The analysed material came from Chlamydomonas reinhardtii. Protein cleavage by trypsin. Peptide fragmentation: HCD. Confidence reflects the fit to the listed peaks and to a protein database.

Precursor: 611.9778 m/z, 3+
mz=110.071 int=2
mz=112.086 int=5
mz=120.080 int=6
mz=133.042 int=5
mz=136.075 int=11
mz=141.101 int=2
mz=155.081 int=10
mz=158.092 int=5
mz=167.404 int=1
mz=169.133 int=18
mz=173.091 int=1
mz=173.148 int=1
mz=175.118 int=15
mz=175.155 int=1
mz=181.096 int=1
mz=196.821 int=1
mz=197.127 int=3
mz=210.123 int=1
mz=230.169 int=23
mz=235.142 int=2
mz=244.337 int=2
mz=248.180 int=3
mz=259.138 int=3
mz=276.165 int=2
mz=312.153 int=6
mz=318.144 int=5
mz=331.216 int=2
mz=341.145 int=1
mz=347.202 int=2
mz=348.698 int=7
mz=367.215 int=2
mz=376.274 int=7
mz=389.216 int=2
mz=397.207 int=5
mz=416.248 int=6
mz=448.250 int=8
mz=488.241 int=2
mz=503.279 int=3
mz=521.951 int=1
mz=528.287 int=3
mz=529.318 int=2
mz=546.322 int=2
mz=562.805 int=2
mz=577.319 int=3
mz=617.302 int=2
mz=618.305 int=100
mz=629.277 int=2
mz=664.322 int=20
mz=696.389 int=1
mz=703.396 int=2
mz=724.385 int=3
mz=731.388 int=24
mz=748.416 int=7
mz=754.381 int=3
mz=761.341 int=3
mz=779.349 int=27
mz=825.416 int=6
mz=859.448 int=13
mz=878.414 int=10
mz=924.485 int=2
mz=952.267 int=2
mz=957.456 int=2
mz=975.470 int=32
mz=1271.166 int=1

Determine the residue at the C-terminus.
That is arginine (R).

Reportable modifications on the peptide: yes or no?
Yes, this peptide has a TMT 6/10/11-plex tag on the N-terminus.

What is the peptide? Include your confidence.
[TMT6plex]-WSDLQPVDSETATR (99%)

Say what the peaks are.
112.086 [immonium R-NH3]; 155.081 [int(TA-H2O)]; 158.092 [y1-NH3]; 169.133 [int(PV-CO)]; 173.091 [int(TA)]; 175.118 [y1]; 197.127 [int(PV)]; 230.169 [intact tag]; 259.138 [y2-NH3]; 276.165 [y2]; 312.153 [int(PVD)]; 347.202 [y3]; 416.248 [b1]; 448.250 [y4]; 488.241 [y9++]; 503.279 [b2]; 618.305 [b3]; 629.277 [int(PVDSET)]; 664.322 [y6]; 703.396 [a4]; 731.388 [b4]; 761.341 [y7-H2O]; 779.349 [y7]; 859.448 [b5]; 878.414 [y8]; 957.456 [y9-H2O]; 975.470 [y9]